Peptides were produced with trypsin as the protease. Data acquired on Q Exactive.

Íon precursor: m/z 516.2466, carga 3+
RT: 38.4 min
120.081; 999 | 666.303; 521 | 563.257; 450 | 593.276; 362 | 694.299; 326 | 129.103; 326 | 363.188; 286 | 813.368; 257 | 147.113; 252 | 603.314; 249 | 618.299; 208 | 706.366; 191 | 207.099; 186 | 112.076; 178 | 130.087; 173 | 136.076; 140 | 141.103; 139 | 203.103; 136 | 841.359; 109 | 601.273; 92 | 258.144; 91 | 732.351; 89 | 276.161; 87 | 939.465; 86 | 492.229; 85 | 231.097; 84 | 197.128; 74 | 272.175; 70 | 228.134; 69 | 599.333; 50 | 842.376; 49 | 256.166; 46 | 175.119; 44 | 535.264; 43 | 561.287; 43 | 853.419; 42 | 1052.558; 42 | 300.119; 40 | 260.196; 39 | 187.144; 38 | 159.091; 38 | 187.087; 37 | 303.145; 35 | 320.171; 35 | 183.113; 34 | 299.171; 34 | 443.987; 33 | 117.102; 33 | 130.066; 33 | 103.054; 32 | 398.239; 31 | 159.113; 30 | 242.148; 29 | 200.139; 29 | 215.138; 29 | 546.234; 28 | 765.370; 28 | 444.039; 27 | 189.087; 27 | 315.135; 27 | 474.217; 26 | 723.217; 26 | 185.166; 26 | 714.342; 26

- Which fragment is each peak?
  147.113,y1
363.188,y3
492.229,y4
593.276,y5
706.366,y6
853.419,y7
320.171,b2
563.257,b4
694.299,b5
841.359,b6
129.103,y1-18
130.087,y1-17
258.144,y2-18
130.066,y2-17^2
474.217,y4-18
303.145,b2-17
546.234,b4-17
535.264,a4
666.303,a5
813.368,a6
187.144,int IT-28
197.128,int IT-18
203.103,int TE-28
215.138,int IT
231.097,int TE
120.081,F immonium
136.076,Y immonium

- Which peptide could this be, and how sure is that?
  YRENMFITESEK
Conf.: confident, 99%

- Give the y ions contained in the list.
  y1, y3, y4, y5, y6 and y7.

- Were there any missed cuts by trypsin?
  1, C-terminal to R2.